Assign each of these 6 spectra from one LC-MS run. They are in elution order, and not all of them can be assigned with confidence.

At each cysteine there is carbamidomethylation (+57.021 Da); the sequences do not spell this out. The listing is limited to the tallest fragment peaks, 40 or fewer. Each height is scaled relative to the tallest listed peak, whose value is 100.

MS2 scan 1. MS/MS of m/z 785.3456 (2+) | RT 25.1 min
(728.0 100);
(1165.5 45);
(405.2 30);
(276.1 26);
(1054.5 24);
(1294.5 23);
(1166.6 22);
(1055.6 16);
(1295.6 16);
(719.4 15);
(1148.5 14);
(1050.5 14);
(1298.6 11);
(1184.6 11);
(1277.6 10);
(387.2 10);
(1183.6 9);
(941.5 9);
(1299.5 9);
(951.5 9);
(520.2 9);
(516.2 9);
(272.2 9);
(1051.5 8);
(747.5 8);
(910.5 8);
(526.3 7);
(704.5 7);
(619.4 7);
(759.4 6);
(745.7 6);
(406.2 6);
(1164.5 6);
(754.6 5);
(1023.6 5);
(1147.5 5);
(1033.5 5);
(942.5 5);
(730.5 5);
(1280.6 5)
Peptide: N[Deamidated]RDEGSYQVDETR
Assignment confidence: 0.99
Modified residues: deamidation on N1
Chemical formula: C62H96N20O28
Matched intensity: 81%
Fragment ions:
(728.0 100) = y12^2;
(1165.5 45) = b10;
(405.2 30) = y3;
(276.1 26) = y2;
(1054.5 24) = y9;
(1294.5 23) = b11;
(1166.6 22) = unknown;
(1055.6 16) = y9 iso1;
(1295.6 16) = b11 iso1;
(719.4 15) = unknown;
(1148.5 14) = b10-NH3;
(1050.5 14) = b9;
(1298.6 11) = y11;
(1184.6 11) = unknown;
(1277.6 10) = b11-NH3;
(387.2 10) = b3;
(1183.6 9) = y10;
(941.5 9) = unknown;
(1299.5 9) = y11 iso1;
(951.5 9) = b8;
(520.2 9) = y4;
(516.2 9) = b4;
(272.2 9) = b2;
(1051.5 8) = b9 iso1;
(747.5 8) = y6;
(910.5 8) = y7;
(526.3 7) = unknown;
(704.5 7) = unknown;
(619.4 7) = y5;
(759.4 6) = unknown;
(745.7 6) = unknown;
(406.2 6) = y3 iso1;
(1164.5 6) = unknown;
(754.6 5) = unknown;
(1023.6 5) = unknown;
(1147.5 5) = b10-H2O;
(1033.5 5) = b9-NH3;
(942.5 5) = unknown;
(730.5 5) = y6-NH3;
(1280.6 5) = y11-H2O

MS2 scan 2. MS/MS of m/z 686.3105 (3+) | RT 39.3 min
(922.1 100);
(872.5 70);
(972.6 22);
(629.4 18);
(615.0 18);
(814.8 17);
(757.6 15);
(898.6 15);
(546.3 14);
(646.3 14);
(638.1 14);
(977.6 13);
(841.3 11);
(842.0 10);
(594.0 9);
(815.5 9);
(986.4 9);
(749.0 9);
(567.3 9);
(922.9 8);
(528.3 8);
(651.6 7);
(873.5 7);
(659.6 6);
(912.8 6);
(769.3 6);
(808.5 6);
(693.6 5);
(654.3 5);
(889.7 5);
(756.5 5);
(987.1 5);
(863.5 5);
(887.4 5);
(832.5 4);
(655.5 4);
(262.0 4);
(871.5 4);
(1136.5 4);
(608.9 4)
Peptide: LTVDDQQAMTGQMAGD[Dehydrated]HTR
Assignment confidence: 0.50
Competing matches: LTVDDQQAMTGQMAGDHT[Dehydrated]R, probability 0.35
Localization is not certain.
Fragment ions (first sequence):
(922.1 100) = y17^2;
(872.5 70) = y16^2;
(972.6 22) = y18^2;
(629.4 18) = y12^2;
(615.0 18) = y17^3;
(814.8 17) = y15^2;
(757.6 15) = y14^2;
(898.6 15) = unknown;
(546.3 14) = unknown;
(646.3 14) = unknown;
(638.1 14) = y6;
(977.6 13) = unknown;
(841.3 11) = unknown;
(842.0 10) = unknown;
(594.0 9) = y11^2;
(815.5 9) = unknown;
(986.4 9) = unknown;
(749.0 9) = unknown;
(567.3 9) = y5;
(922.9 8) = unknown;
(528.3 8) = y10^2;
(651.6 7) = unknown;
(873.5 7) = unknown;
(659.6 6) = unknown;
(912.8 6) = unknown;
(769.3 6) = y7;
(808.5 6) = unknown;
(693.6 5) = y13^2;
(654.3 5) = b6-H2O;
(889.7 5) = unknown;
(756.5 5) = unknown;
(987.1 5) = unknown;
(863.5 5) = y16-H2O^2;
(887.4 5) = unknown;
(832.5 4) = unknown;
(655.5 4) = unknown;
(262.0 4) = unknown;
(871.5 4) = b8;
(1136.5 4) = unknown;
(608.9 4) = unknown

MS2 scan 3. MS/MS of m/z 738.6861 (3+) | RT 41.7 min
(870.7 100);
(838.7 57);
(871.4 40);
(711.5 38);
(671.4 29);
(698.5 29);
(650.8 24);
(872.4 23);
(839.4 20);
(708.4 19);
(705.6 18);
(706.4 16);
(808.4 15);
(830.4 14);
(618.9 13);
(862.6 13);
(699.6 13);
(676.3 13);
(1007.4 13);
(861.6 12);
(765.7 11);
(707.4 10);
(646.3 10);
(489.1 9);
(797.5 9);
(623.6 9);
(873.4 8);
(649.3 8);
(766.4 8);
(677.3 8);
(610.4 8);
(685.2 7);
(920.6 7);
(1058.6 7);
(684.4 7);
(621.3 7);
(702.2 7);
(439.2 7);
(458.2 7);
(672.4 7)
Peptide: GSSNKPLN[Deamidated]DNQWHNVM[Oxidation]ISR
Assignment confidence: 0.65
Competing matches: GSSN[Deamidated]KPLNDNQWHNVM[Oxidation]ISR, probability 0.10
Localization is not certain.
Fragment ions (first sequence):
(870.7 100) = y14^2;
(838.7 57) = unknown;
(871.4 40) = unknown;
(711.5 38) = unknown;
(671.4 29) = unknown;
(698.5 29) = unknown;
(650.8 24) = y10^2;
(872.4 23) = unknown;
(839.4 20) = unknown;
(708.4 19) = y11^2;
(705.6 18) = unknown;
(706.4 16) = unknown;
(808.4 15) = unknown;
(830.4 14) = unknown;
(618.9 13) = unknown;
(862.6 13) = unknown;
(699.6 13) = unknown;
(676.3 13) = unknown;
(1007.4 13) = unknown;
(861.6 12) = unknown;
(765.7 11) = y12^2;
(707.4 10) = unknown;
(646.3 10) = unknown;
(489.1 9) = unknown;
(797.5 9) = b14^2;
(623.6 9) = unknown;
(873.4 8) = unknown;
(649.3 8) = unknown;
(766.4 8) = unknown;
(677.3 8) = unknown;
(610.4 8) = unknown;
(685.2 7) = unknown;
(920.6 7) = b16^2;
(1058.6 7) = y8;
(684.4 7) = b7;
(621.3 7) = y5;
(702.2 7) = unknown;
(439.2 7) = unknown;
(458.2 7) = unknown;
(672.4 7) = unknown

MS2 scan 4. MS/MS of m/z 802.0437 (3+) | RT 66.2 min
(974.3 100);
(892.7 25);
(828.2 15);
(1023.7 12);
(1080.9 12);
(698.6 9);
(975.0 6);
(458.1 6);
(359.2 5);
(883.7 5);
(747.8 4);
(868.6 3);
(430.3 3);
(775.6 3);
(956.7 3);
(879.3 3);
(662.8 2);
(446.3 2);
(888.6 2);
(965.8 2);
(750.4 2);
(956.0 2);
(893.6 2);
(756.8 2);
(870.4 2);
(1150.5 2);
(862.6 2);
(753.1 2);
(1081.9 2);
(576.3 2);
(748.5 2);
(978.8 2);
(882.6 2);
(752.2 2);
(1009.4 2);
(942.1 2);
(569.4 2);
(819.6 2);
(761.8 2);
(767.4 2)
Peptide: DENVYECVAQNS[Formyl]VGEITIHAK
Assignment confidence: 0.35
Fragment ions:
(974.3 100) = y17^2;
(892.7 25) = y16^2;
(828.2 15) = y15^2;
(1023.7 12) = y18^2;
(1080.9 12) = y19^2;
(698.6 9) = y13^2;
(975.0 6) = unknown;
(458.1 6) = b4;
(359.2 5) = b3;
(883.7 5) = y16-H2O^2;
(747.8 4) = unknown;
(868.6 3) = y8;
(430.3 3) = a4;
(775.6 3) = unknown;
(956.7 3) = unknown;
(879.3 3) = unknown;
(662.8 2) = unknown;
(446.3 2) = unknown;
(888.6 2) = unknown;
(965.8 2) = unknown;
(750.4 2) = b6;
(956.0 2) = unknown;
(893.6 2) = unknown;
(756.8 2) = unknown;
(870.4 2) = unknown;
(1150.5 2) = unknown;
(862.6 2) = unknown;
(753.1 2) = unknown;
(1081.9 2) = unknown;
(576.3 2) = unknown;
(748.5 2) = unknown;
(978.8 2) = unknown;
(882.6 2) = unknown;
(752.2 2) = unknown;
(1009.4 2) = unknown;
(942.1 2) = unknown;
(569.4 2) = unknown;
(819.6 2) = unknown;
(761.8 2) = unknown;
(767.4 2) = unknown

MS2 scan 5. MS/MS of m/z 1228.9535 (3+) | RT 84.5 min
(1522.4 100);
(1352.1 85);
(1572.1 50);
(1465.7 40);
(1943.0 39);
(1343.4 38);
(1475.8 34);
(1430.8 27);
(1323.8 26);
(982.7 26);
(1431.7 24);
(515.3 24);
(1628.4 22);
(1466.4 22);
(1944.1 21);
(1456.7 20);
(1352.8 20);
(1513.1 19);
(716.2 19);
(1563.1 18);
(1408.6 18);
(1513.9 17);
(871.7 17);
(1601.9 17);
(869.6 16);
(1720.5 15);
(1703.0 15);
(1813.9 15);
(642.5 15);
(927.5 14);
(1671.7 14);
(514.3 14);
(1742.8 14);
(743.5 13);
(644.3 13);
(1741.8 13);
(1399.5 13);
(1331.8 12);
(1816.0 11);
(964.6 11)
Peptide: DGAVSLVINLGSGAFEAIVEPVN[Deamidated]GKFNDNAWHDVK with an M+1 precursor
Assignment confidence: 0.55
Competing matches: DGAVSLVINLGSGAFEAIVEPVNGKFNDN[Deamidated]AWHDVK with an M+1 precursor, probability 0.05; DGAVSLVINLGSGAFEAIVEPVNGKFN[Deamidated]DNAWHDVK with an M+1 precursor, probability 0.05
Fragment ions (first sequence):
(1522.4 100) = unknown;
(1352.1 85) = y25^2;
(1572.1 50) = unknown;
(1465.7 40) = b29^2 or y27^2;
(1943.0 39) = b20;
(1343.4 38) = unknown;
(1475.8 34) = unknown;
(1430.8 27) = y12;
(1323.8 26) = unknown;
(982.7 26) = b10;
(1431.7 24) = y12 iso1;
(515.3 24) = a6;
(1628.4 22) = unknown;
(1466.4 22) = unknown;
(1944.1 21) = b20 iso1;
(1456.7 20) = unknown;
(1352.8 20) = unknown;
(1513.1 19) = y28-H2O^2;
(716.2 19) = y12^2;
(1563.1 18) = unknown;
(1408.6 18) = b28^2 or y26^2;
(1513.9 17) = unknown;
(871.7 17) = y15^2;
(1601.9 17) = b17;
(869.6 16) = y7 or b9;
(1720.5 15) = unknown;
(1703.0 15) = unknown;
(1813.9 15) = unknown;
(642.5 15) = b7;
(927.5 14) = unknown;
(1671.7 14) = y31^2;
(514.3 14) = unknown;
(1742.8 14) = y15 iso1;
(743.5 13) = unknown;
(644.3 13) = unknown;
(1741.8 13) = y15;
(1399.5 13) = b28-H2O^2 or y26-H2O^2;
(1331.8 12) = unknown;
(1816.0 11) = unknown;
(964.6 11) = b10-H2O

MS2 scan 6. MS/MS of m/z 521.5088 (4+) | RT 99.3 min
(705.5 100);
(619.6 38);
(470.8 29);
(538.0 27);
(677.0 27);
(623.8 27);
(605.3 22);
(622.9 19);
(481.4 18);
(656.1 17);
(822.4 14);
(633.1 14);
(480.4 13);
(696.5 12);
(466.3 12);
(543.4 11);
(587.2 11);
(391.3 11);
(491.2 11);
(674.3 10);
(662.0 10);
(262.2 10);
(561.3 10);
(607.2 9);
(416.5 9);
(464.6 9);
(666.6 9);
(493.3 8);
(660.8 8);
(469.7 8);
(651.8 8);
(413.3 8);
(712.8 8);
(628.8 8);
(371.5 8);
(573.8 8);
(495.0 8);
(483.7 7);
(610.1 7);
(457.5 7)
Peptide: [Formyl]-VDSSSGLGDYLELHIHQGK
Assignment confidence: 0.40
Competing matches: VDSSS[Formyl]GLGDYLELHIHQGK, probability 0.20; VDS[Formyl]SSGLGDYLELHIHQGK, probability 0.15; VDSS[Formyl]SGLGDYLELHIHQGK, probability 0.15
Localization is not certain.
Fragment ions (first sequence):
(705.5 100) = y12^2;
(619.6 38) = y10^2;
(470.8 29) = y12^3;
(538.0 27) = y9^2;
(677.0 27) = y11^2;
(623.8 27) = unknown;
(605.3 22) = unknown;
(622.9 19) = unknown;
(481.4 18) = y8^2;
(656.1 17) = unknown;
(822.4 14) = unknown;
(633.1 14) = unknown;
(480.4 13) = unknown;
(696.5 12) = unknown;
(466.3 12) = unknown;
(543.4 11) = unknown;
(587.2 11) = unknown;
(391.3 11) = unknown;
(491.2 11) = unknown;
(674.3 10) = b7;
(662.0 10) = unknown;
(262.2 10) = unknown;
(561.3 10) = b6;
(607.2 9) = unknown;
(416.5 9) = unknown;
(464.6 9) = unknown;
(666.6 9) = unknown;
(493.3 8) = unknown;
(660.8 8) = unknown;
(469.7 8) = unknown;
(651.8 8) = unknown;
(413.3 8) = unknown;
(712.8 8) = unknown;
(628.8 8) = unknown;
(371.5 8) = unknown;
(573.8 8) = unknown;
(495.0 8) = unknown;
(483.7 7) = unknown;
(610.1 7) = unknown;
(457.5 7) = unknown

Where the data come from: The study's record names Mus musculus and Rattus norvegicus. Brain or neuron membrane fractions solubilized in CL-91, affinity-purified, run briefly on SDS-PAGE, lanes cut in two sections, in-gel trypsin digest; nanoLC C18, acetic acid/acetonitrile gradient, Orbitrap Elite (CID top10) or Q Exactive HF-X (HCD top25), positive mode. Experimental condition: material: brain membrane fraction; treatment: affinity purification with anti-NRX1-3; method: Orbitrap Elite, CID top10. Cleavage enzyme: trypsin. The method of fragmentation was CID. Fragment tolerance: 0.5 m/z.